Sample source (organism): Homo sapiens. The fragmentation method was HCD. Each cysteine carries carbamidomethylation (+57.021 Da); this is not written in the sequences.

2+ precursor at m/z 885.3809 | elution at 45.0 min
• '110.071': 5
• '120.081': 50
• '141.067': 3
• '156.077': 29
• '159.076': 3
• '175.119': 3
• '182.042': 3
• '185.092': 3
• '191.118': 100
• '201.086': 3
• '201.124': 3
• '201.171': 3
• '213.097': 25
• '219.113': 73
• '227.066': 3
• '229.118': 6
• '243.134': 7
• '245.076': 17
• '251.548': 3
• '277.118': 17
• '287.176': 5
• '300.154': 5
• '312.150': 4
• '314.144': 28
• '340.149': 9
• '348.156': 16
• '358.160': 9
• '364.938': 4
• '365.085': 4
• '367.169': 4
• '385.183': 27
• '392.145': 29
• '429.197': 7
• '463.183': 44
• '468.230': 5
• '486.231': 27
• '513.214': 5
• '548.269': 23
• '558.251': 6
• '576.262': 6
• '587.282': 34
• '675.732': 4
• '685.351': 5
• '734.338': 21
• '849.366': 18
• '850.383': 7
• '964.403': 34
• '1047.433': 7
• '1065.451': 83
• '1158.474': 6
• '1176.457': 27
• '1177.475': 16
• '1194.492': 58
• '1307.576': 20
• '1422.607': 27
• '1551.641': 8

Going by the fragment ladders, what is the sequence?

With m/z 885.3809 and charge 2+, the precursor has a neutral mass of 1768.747 Da.

y series, reading in from the C-terminus, initial value water plus a proton (19.018):
y1 156.077: +137.059 = H
y2 213.097: +57.020 = G
y3 314.144: +101.047 = T
y4 385.183: +71.039 = A
y5 486.231: +101.048 = T
y6 587.282: +101.051 = T
y7 734.338: +147.056 = F
y8 849.366: +115.028 = D
y9 964.403: +115.037 = D
y10 1065.451: +101.048 = T
y11 1194.492: +129.041 = E
y12 1307.576: +113.084 = L/I
y13 1422.607: +115.031 = D
y14 1551.641: +129.034 = E
Beyond the last y ion, up to the whole peptide (MH+): 218.11 = possibly A + F

Series: b; read from: N-terminus; start: a proton (1.007):
b2 219.113: +218.106 = possibly A + F
b3 348.156: +129.043 = E
b4 463.183: +115.027 = D
b5 576.262: +113.079 = L/I

Partial sequence: (218.106 Da)EDLETDDFTTATGH. L = Leu or Ile.

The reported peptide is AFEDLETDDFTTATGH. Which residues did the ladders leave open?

The gap of 218.106 is AF, calculated 218.106.
The peptide's calculated mass is 1768.743 Da.

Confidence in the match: very high
Ion assignments: 110.071 = imm(H); 120.081 = imm(F); 141.067 = int(TG-H2O); 156.077 = y1; 159.076 = int(TG); 191.118 = a2; 201.124 = int(DL-CO); 213.097 = y2; 219.113 = b2; 227.066 = int(ED-H2O); 229.118 = int(DL); 243.134 = int(LE); 245.076 = int(ED); 277.118 = int(FE); 314.144 = y3; 340.149 = int(EDL-H2O); 348.156 = b3; 358.160 = int(EDL); 367.169 = y4-H2O; 385.183 = y4; 392.145 = int(FED); 463.183 = b4; 486.231 = y5; 548.269 = a5; 558.251 = b5-H2O; 576.262 = b5; 587.282 = y6; 734.338 = y7; 849.366 = y8; 964.403 = y9; 1047.433 = y10-H2O; 1065.451 = y10; 1194.492 = y11; 1307.576 = y12; 1422.607 = y13; 1551.641 = y14